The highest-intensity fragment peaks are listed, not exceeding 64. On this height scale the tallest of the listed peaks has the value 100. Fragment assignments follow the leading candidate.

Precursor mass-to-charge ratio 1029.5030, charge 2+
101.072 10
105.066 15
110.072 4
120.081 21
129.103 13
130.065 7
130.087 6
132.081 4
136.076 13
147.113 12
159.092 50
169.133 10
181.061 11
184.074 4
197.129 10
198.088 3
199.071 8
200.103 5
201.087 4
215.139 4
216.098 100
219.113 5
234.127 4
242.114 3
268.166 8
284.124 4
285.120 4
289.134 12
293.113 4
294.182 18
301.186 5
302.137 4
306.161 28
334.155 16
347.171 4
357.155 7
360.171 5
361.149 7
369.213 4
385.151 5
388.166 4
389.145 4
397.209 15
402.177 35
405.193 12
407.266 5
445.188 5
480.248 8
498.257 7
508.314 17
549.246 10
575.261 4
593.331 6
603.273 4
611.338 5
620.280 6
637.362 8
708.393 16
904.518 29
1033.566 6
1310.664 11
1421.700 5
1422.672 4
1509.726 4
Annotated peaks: 147.113 y1+ +K; 294.182 y2+ +F; 407.266 y3+ +L; 508.314 y4+ +T; 637.362 y5+ +E; 708.393 y6+ +A; 904.518 y8+ +PV; 1033.566 y9+ +E; 1310.664 y12+ +GGY; 216.098 b2+ +SQ; 402.177 b3+ +W; 549.246 b4+ +F; 620.280 b5+ +A; 129.103 y1-H2O+; 130.087 y1-NH3+; 1421.700 y13-NH3+; 198.088 b2-H2O+; 199.071 b2-NH3+; 385.151 b3-NH3+; 169.133 int. PV-CO; 197.129 int. PV; 200.103 int. AQ; 201.087 int. AE; 215.139 int. TL; 219.113 int. FA; 268.166 int. PVA; 284.124 int. AET-H2O; 293.113 int. YE; 302.137 int. AET; 306.161 int. WF-CO; 334.155 int. WF; 347.171 int. FAQ; 397.209 int. EPVA; 405.193 int. WFA; 498.257 int. PVAET; 611.338 int. PVAETL; 101.072 imm. Q; 120.081 imm. F; 136.076 imm. Y; 159.092 imm. W
What it could be:
1. SQWFAQGGYEPVAETLFK 0.99
Calculated mass: 2056.9894 Da
Cleavages seen: 13 of 17
Protein: Methionine synthase (NCU10020, Q7S0I6)
Location: 258-275
Protein's organism: Neurospora crassa

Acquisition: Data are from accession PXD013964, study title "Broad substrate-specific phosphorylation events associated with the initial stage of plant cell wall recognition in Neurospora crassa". Organism of origin: Neurospora crassa. Experimental condition: strain: FGSC 2489; genotype: wild type; medium: Vogel's salts, pre-grown on 2% sucrose; treatment: D-galacturonic acid + L-rhamnose; dose: 1 mM each; time: 2 minute. Digested with trypsin. The instrument was Q Exactive.